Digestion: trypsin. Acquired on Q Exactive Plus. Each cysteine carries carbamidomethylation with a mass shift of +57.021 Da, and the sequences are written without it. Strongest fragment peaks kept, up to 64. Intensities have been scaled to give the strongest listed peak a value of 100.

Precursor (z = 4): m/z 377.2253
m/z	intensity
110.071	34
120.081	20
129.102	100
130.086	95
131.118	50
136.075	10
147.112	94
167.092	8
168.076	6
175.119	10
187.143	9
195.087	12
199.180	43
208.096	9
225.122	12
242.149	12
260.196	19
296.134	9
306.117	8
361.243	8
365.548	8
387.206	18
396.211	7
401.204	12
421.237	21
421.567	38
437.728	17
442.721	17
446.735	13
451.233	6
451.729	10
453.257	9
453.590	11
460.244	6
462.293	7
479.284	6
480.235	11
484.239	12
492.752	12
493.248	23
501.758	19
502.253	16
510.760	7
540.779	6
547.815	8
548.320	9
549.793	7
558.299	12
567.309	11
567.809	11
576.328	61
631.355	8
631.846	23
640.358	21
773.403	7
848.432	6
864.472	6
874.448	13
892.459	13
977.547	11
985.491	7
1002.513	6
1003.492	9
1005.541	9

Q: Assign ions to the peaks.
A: 129.102 (y1-H2O+), 130.086 (y1-NH3+), 147.112 (y1+), 576.328 (y10++), 199.180 (a2+), 110.071 (immonium H), 631.846 (y11-NH3++), 640.358 (y11++), 260.196 (y2+), 567.809 (y10-NH3++), 548.320 (y9++ M+1), 547.815 (y9++), 365.548 (y9+++), 631.355 (y11-H2O++), 361.243 (y3+), 462.293 (y4+), 479.284 (y8++)

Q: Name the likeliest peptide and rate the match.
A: LLQGHERPITTIK
Reliability: almost certain

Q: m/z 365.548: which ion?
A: The annotation at m/z 365.548 is y9+++, which stands for the last 9 residues (HERPITTIK), charge 3+.

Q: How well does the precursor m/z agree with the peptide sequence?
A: m/z calculated: 377.2254. Resulting error: -0.3 ppm.